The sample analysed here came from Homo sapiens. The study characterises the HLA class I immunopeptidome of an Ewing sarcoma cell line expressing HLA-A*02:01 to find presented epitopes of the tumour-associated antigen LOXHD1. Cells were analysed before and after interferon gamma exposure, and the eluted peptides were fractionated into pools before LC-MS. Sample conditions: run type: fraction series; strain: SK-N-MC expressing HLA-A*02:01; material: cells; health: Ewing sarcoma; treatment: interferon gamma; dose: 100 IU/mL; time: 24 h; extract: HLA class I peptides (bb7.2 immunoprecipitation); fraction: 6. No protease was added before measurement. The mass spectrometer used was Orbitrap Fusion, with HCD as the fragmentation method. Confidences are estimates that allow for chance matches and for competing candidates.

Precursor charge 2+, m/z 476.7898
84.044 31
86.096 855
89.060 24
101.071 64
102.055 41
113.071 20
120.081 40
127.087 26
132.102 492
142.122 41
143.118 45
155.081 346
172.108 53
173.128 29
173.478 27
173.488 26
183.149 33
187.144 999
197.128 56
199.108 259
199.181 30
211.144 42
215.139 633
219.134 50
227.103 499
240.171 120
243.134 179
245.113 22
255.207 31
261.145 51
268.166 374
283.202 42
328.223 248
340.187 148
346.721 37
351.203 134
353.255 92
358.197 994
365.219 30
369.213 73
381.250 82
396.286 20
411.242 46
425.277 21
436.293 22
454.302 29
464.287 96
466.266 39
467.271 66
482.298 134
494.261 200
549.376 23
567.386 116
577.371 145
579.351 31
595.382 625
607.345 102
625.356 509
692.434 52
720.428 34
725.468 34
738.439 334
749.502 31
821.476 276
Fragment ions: {"132.102": "y1", "261.145": "y2", "358.197": "y3", "625.356": "y6", "738.439": "y7", "215.139": "b2", "328.223": "b3", "425.277": "b4", "482.298": "b5", "595.382": "b6", "692.434": "b7", "821.476": "b8", "243.134": "y2-H2O", "340.187": "y3-H2O", "607.345": "y6-H2O", "720.428": "y7-H2O", "197.128": "b2-H2O", "464.287": "b5-H2O", "577.371": "b6-H2O", "187.144": "a2", "454.302": "a5", "567.386": "a6", "127.087": "internal-PG-CO", "155.081": "internal-PG", "183.149": "internal-LP-CO", "199.108": "internal-PE-CO", "211.144": "internal-LP", "227.103": "internal-PE", "268.166": "internal-LPG", "365.219": "internal-PGLP", "381.250": "internal-ILPG", "494.261": "internal-PGLPE", "84.044": "E-H2O immonium", "86.096": "L/I immonium", "102.055": "E immonium"}
Best hit: TILPGLPEL (confidence 99%)
Modified residues: none | Calculated mass: 951.5641 Da | Share of listed intensity explained: 87% | From protein: Protein NLRC5 (NLRC5, Q86WI3) | Residues: 1628-1636 | Organism: Homo sapiens | Neutral mass: 951.565 Da | Order not shown by the fragments: T1-I2